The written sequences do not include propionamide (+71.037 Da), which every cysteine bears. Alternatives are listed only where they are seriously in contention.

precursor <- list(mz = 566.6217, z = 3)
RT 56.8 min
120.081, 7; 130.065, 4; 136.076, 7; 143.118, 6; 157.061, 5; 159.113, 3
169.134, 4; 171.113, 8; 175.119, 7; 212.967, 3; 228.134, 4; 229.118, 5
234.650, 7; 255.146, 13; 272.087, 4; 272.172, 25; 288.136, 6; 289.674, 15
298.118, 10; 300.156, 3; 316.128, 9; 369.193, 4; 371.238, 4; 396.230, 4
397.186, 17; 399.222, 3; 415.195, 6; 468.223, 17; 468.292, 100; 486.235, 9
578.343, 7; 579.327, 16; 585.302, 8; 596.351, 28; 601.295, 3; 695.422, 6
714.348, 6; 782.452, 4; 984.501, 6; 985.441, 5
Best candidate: EWVAVESDSVQPVPR (near certain, 99%)
Error: +0.7 ppm | Explained intensity: 82% | Source protein: Carnosine dipeptidase 1 (CNDP1, F1MWP9) | Neutral mass: 1696.843 Da
Explained peaks:
175.119  y1 +R
272.172  y2 +P
371.238  y3 +V
468.292  y4 +P
234.650  y4^2+
596.351  y5 +Q
695.422  y6 +V
782.452  y7 +S
984.501  y9 +SD
316.128  b2 +EW
415.195  b3 +V
486.235  b4 +A
585.302  b5 +V
714.348  b6 +E
255.146  y2-17
579.327  y5-17
298.118  b2-18
397.186  b3-18
468.223  b4-18
288.136  a2
143.118  internal-VA-28
171.113  internal-VA
228.134  internal-VQ
229.118  internal-VE
300.156  internal-AVE
399.222  internal-VAVE

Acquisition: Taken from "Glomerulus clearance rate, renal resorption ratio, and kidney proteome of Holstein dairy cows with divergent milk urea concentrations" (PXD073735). The sample comes from Bos taurus. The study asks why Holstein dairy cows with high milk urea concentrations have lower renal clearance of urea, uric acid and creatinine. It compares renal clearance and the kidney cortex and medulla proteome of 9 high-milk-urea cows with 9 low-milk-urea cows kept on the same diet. Recorded for this sample: strain: German Holstein; material: kidney cortex and medulla; medium: total mixed ration, 15% crude protein. The protein sample was treated with trypsin for digestion. Spectra were acquired on Q Exactive HF.